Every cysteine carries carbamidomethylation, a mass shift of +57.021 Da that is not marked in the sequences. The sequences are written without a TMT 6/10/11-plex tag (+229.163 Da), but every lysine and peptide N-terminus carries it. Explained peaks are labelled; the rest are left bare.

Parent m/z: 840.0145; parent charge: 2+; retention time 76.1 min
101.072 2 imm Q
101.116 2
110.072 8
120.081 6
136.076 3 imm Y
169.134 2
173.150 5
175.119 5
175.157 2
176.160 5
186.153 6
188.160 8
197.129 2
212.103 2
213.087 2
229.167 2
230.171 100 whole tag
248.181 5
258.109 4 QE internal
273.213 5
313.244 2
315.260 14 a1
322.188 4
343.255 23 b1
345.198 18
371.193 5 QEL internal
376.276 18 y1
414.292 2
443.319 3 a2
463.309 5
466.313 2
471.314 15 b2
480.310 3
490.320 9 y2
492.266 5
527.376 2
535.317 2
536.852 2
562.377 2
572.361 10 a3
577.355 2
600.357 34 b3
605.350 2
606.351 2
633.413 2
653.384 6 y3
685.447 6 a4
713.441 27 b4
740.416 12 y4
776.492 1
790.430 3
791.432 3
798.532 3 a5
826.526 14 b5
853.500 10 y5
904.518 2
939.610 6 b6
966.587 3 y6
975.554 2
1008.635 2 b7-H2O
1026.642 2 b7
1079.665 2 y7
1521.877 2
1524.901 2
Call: LQELILSYNK
Confidence: secure, 99%
Modified residues: only the fixed ones | Molecular formula: C72[13C]8H133N15[15N]2O21 | Theoretical neutral mass: 1678.0071 Da | Bond coverage: 9 of 9 | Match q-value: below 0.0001 | Source protein: Leucine-rich repeat-containing protein 39 (Lrrc39, Q8BGI7) | Protein positions: 131-140 | Organism: Mus musculus | Order not fixed by the main ion series: none
Another precursor seems to contribute: DFLAGGIAAAVSK, charge 2, m/z 839.50; its peaks: y2 = 463.309, b2 = 492.266, y3 = 562.377, b3 = 605.350, y4 = 633.413, b6 = 790.430

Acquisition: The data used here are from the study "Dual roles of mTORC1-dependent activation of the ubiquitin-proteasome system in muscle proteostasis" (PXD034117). Derived from Mus musculus. Gastrocnemius or tibialis anterior lysed in SDC, trypsin digested, TMT 10-plex labeled, high-pH fractionated into 12 fractions; nanoLC (EASY-nLC 1000, C18, 90 min gradient) on Q Exactive HF, HCD. Recorded for this sample: material: skeletal muscle. Protein cleavage by trypsin. Mass spectrometer used: Q Exactive HF.